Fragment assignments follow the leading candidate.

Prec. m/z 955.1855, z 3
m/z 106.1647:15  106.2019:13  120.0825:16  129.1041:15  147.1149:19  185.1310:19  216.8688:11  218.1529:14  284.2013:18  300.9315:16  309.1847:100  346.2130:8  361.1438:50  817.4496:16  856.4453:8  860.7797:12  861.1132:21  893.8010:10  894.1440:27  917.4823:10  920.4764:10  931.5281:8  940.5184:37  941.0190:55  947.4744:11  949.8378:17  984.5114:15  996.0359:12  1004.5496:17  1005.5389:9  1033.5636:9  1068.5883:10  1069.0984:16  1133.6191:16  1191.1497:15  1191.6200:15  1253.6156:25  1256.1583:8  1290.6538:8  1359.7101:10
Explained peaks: 941.0190 (y18++ isotope); 940.5184 (y18++); 861.1132 (y24+++ isotope); 185.1310 (b2); 147.1149 (y1); 284.2013 (b3); 1004.5496 (y19++); 1069.0984 (y20++ isotope); 129.1041 (y1-H2O); 984.5114 (b9); 218.1529 (y2); 996.0359 (y19-NH3++); 860.7797 (y24+++); 1068.5883 (y20++); 917.4823 (y26+++); 856.4453 (b8); 346.2130 (y4)
Best hit: LAVAEDEKQPVAQIWGSRPEEIAGAAK
Estimated confidence: probable
Calculated mass: 2862.4876 Da
Error: +16.4 ppm
Matched intensity: 41%
Bonds covered: 9 of 26
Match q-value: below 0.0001

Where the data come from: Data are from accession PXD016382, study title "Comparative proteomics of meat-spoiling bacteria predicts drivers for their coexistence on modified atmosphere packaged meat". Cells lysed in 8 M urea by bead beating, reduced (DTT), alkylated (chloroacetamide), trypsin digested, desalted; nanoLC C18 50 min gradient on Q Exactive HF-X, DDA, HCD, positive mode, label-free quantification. The sample: material: bacterial cells; medium: meat simulation medium; time: exponential growth phase. Digestion of the proteins employed trypsin. Recorded with HCD fragmentation (instrument: Q Exactive HF-X).